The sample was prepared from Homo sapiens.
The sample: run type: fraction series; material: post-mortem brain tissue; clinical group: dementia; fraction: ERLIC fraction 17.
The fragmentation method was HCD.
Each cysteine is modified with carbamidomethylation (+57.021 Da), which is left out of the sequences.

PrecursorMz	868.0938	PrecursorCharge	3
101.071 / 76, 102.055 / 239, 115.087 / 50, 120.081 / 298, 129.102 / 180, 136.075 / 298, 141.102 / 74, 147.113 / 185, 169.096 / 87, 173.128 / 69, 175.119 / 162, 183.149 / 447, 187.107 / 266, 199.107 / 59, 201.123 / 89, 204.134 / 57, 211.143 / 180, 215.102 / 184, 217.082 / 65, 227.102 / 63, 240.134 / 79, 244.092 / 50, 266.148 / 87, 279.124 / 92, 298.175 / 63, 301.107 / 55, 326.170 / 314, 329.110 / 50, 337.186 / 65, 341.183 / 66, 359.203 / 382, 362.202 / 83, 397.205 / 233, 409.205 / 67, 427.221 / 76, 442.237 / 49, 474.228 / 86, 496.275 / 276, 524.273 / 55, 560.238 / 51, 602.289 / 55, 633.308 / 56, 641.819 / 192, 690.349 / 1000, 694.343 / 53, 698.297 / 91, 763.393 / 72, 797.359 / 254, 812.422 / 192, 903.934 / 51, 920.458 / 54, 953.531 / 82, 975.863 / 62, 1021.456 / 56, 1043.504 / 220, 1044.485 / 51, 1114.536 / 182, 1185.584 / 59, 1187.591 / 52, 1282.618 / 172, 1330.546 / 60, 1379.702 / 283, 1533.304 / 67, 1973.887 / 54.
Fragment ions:
- y3, 359.20
- y4, 474.23
- y5, 602.29
- y7, 812.42
- y10, 1043.50
- y11, 1114.54
- y12, 1185.58
- y13, 1282.62
- y13(2+), 641.82
- y14, 1379.70
- y14(2+), 690.35
- b7, 698.30
- b8, 797.36
- y13-NH3(2+), 633.31
- int PAA, 240.13
- int PPA, 266.15
- int PLS, 298.18
- int PID, 326.17
- int PPAA, 337.19
- int GEPI, 397.21
- int PIDAV, 496.28
- int PLSEP, 524.27
- imm(Q), 101.07
- imm(E), 102.06
Best candidate: DGEPIDAVPLSEPPAASSGPLQDSRP - 0.90
Share of listed intensity explained: 53%
Backbone bonds with an ion: 11 of 25
From protein: Immunoglobulin superfamily member 21 (IGSF21, Q96ID5)
Residues: 186-211
Species: Homo sapiens
Residues the ladder does not order: D1-A7, P9-E12, S17-G19, P20-L21, S24-P26